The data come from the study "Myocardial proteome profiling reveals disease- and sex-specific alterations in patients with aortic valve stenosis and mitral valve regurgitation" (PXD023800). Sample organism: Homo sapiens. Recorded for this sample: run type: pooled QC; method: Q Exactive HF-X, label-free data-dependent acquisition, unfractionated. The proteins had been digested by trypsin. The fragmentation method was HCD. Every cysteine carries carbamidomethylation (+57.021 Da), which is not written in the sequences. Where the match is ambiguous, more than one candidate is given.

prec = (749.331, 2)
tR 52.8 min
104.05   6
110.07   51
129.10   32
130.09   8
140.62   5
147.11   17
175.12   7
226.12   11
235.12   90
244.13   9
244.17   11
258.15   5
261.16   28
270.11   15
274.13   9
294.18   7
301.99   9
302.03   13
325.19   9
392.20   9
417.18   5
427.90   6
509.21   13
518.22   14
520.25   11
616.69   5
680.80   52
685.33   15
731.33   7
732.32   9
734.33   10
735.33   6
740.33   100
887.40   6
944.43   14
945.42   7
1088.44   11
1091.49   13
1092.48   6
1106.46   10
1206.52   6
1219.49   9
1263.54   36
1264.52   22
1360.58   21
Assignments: 104.05 Imm-M, 110.07 Imm-H, 129.10 y1-H2O, 130.09 y1-NH3, 147.11 y1, 235.12 b2, 244.13 y2-NH3, 261.16 y2, 270.11 int(PGD), 274.13 b3-H2O, 392.20 y3, 417.18 int(PGDF), 509.21 b11-H2O²⁺, 518.22 b11²⁺, 520.25 y5, 680.80 y14²⁺, 740.33 precursor-H2O²⁺, 887.40 y9, 944.43 y10, 1088.44 b12-H2O, 1091.49 y11, 1106.46 b12, 1206.52 y12, 1219.49 b13-H2O, 1263.54 y13, 1360.58 y14
Best hit: HPGDFGAD(-h2o)AQGAMNK
Chance of being right: 85%
Not ruled out: other, probability 15%
Modifications: dehydration on D8 | Molecular formula: C63H92N20O21S | Theoretical neutral mass: 1496.6467 Da | Explained intensity: 78% | Protein match: Myoglobin (MB, P02144) | Position in protein: 120-134 | Taxon: Homo sapiens | Neutral mass: 1496.647 Da | Residues the ladder does not order: A7-Q10